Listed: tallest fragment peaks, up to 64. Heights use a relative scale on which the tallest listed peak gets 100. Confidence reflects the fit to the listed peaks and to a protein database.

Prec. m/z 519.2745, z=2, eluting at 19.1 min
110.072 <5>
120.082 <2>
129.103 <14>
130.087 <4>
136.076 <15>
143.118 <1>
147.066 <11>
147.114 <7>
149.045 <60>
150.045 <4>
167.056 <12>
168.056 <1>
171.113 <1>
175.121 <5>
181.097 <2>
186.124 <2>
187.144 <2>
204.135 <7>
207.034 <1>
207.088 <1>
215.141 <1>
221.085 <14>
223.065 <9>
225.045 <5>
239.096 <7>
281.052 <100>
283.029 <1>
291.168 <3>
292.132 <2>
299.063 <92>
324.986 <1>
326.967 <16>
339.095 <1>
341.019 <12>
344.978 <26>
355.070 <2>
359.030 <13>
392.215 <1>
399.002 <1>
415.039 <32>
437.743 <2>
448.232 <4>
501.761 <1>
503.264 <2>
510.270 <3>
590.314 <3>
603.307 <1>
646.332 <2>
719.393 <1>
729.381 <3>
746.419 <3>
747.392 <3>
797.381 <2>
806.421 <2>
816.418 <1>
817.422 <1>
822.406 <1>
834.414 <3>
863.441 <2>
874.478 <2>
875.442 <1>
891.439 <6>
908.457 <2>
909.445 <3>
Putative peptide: YQRPTTSGK
Certainty: probable, 90%
Modified residues: none; Formula: C44H72N14O15; Calculated mass: 1036.5302 Da; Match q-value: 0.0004; Taxon: Saccharomyces cerevisiae; Neutral mass: 1036.534 Da
Interpreted peaks: 147.114 -> y1, 204.135 -> y2, 291.168 -> y3, 392.215 -> y4, 590.314 -> y6, 746.419 -> y7, 874.478 -> y8, 437.743 -> y8++, 292.132 -> b2, 448.232 -> b3, 646.332 -> b5, 834.414 -> b7, 891.439 -> b8, 129.103 -> y1-H2O, 130.087 -> y1-NH3, 186.124 -> y2-H2O, 806.421 -> a7, 863.441 -> a8, 510.270 -> p-H2O++, 136.076 -> Imm-Y

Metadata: The sample was prepared from Saccharomyces cerevisiae. Conditions of this sample: material: mitochondria; genotype: wild type; method: Orbitrap Exploris 480, DDA positive mode. Digested with trypsin. Peptides were fragmented with HCD.